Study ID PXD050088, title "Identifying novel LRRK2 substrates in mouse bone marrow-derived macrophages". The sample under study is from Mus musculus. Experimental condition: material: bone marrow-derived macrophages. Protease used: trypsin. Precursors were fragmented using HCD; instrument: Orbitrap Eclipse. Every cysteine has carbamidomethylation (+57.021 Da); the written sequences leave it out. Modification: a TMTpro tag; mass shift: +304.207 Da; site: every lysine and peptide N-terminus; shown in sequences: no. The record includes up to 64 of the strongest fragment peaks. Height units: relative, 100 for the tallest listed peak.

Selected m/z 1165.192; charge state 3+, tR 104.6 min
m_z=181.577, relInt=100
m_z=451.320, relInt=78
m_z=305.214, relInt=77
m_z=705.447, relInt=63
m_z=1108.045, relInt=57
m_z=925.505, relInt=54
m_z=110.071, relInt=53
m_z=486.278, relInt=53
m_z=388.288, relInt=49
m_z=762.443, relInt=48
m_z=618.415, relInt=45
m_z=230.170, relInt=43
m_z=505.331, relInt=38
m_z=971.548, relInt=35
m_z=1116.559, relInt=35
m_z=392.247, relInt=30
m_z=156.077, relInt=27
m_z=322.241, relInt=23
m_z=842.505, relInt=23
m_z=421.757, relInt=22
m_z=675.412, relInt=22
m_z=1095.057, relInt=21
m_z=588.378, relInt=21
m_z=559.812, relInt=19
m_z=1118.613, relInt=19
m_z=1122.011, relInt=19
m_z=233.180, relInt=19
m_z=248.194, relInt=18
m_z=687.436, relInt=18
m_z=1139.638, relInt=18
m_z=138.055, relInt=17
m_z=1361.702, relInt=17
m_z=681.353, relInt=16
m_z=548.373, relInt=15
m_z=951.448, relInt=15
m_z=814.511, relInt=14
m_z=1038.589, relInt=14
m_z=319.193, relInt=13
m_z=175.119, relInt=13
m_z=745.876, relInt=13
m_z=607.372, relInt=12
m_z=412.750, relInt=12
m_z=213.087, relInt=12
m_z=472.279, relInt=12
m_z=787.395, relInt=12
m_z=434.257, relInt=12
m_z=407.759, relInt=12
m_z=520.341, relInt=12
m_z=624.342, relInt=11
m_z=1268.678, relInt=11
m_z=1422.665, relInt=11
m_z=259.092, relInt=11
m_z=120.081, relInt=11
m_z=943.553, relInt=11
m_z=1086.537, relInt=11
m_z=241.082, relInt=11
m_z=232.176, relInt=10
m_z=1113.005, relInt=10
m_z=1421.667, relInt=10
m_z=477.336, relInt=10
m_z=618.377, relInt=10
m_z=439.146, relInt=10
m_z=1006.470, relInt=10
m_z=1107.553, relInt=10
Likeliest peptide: SLLSHEFQDET[Phospho]DT[Phospho]EEETLYSSKH
Confidence: secure
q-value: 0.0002
Protein: Carboxypeptidase D (Cpd, O89001)
Protein positions: 1355-1377
Protein's organism: Mus musculus
Residues whose order the peaks leave open: Q8-D9, T11-E15
Assignments: 110.071 (immonium H), 120.081 (immonium F), 156.077 (y1), 241.082 (internal EE-H2O), 259.092 (internal EE), 305.214 (intact tag), 392.247 (b1), 412.750 (b5-H2O 2+), 421.757 (b5 2+), 477.336 (a2), 486.278 (b6 2+), 505.331 (b2), 520.341 (internal SK), 559.812 (b7 2+), 588.378 (y2), 607.372 (internal SSK), 618.415 (b3), 675.412 (y3), 681.353 (b9 2+), 687.436 (b4-H2O), 705.447 (b4), 745.876 (b10 2+), 762.443 (y4), 787.395 (b11-H3PO4 2+), 814.511 (a5), 842.505 (b5), 925.505 (y5), 943.553 (a6), 971.548 (b6), 1038.589 (y6), 1118.613 (b7), 1139.638 (y7), 1268.678 (y8), 1361.702 (b9)